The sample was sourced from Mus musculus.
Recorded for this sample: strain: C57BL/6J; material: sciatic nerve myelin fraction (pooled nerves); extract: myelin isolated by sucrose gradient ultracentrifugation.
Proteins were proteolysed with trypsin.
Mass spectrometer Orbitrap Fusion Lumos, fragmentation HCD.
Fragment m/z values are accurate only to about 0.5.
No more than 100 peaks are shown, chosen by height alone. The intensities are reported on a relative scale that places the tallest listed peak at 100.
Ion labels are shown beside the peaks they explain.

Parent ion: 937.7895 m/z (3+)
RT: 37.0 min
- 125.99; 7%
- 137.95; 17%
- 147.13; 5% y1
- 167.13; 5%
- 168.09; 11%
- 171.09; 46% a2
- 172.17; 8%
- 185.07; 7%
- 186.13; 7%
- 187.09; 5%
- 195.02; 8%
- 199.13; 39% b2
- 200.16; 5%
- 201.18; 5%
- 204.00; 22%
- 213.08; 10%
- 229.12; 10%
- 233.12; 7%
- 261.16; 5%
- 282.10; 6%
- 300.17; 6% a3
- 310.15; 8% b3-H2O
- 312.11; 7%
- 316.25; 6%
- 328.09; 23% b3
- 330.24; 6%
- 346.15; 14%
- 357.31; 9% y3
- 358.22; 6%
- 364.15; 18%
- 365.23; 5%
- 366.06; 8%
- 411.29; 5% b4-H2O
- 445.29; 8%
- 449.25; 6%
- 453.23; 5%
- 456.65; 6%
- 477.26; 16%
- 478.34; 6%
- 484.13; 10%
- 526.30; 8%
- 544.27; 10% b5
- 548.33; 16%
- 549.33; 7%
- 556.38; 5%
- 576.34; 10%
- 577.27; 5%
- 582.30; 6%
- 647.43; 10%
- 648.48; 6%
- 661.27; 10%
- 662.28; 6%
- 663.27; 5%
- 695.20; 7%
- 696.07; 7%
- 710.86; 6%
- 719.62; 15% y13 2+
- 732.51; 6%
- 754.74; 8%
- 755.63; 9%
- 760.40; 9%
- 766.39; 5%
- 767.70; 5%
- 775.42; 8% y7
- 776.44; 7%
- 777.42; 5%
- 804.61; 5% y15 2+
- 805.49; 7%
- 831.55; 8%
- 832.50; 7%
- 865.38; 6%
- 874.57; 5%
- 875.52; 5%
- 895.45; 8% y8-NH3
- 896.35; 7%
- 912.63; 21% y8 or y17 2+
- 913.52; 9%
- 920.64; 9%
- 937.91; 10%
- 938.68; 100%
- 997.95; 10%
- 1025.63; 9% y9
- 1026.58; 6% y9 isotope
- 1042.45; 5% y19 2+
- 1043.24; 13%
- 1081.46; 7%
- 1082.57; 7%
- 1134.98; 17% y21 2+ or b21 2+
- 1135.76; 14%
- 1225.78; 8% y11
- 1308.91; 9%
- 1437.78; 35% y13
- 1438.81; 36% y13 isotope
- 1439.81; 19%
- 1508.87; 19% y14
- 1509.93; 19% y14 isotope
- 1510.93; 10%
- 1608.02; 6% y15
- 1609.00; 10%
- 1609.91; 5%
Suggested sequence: VVETDPSPYCIVAPDTVIHCEGEPIK (99%)
Molecular formula: C124H195N29O41S2 | Calculated monoisotopic mass: 2810.3507 Da | Error: -1.4 ppm | Bonds covered: 12 of 25 | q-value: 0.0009 | Protein: Transitional endoplasmic reticulum ATPase (Vcp, Q01853) | Measured neutral mass: 2810.347 Da | Stretches of unproven order: T4-D5, P6-S7, P8-I11, P14-D15, T16-V17, I18-H19, C20-E23, P24-I25